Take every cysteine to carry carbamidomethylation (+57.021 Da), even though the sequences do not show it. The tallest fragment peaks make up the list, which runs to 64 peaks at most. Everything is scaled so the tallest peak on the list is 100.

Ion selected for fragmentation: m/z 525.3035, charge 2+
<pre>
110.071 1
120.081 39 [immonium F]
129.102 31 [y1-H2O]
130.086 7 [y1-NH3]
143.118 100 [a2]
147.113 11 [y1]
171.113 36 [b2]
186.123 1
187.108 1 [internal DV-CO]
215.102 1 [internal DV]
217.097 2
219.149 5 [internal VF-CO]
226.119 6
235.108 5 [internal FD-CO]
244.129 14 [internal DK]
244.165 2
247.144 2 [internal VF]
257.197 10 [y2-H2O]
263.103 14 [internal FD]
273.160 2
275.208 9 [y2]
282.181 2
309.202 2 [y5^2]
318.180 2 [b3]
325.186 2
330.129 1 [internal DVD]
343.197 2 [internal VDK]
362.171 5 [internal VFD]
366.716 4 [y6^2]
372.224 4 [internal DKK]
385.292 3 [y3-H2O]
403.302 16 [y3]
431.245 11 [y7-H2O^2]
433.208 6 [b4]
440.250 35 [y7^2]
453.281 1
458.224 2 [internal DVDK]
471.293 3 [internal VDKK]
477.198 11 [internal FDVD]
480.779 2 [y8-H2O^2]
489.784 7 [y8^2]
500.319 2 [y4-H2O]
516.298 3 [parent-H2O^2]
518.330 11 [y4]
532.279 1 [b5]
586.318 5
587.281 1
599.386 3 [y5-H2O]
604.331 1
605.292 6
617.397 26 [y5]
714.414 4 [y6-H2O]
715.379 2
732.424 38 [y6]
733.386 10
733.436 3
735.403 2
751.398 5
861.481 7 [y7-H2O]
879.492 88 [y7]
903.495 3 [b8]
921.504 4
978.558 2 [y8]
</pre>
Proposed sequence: AVFDVDKKK, 0.99
Modified residues: none | Molecular formula: C48H80N12O14 | Theoretical neutral mass: 1048.5917 Da | Explained intensity: 91% | Bond coverage: 8 of 8 | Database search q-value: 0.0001 | Protein: Succinyl-CoA:3-ketoacid coenzyme A transferase 1, mitochondrial (OXCT1, P55809) | Protein positions: 474-482 | Neutral mass: 1048.592 Da | Stretches of unproven order: none

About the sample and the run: Sampled organism(s): Homo sapiens. The sample: material: right atrium biopsy; clinical group: mitral valve regurgitation; fraction: 6. The protease here was trypsin. Instrument: Q Exactive; fragmentation: HCD.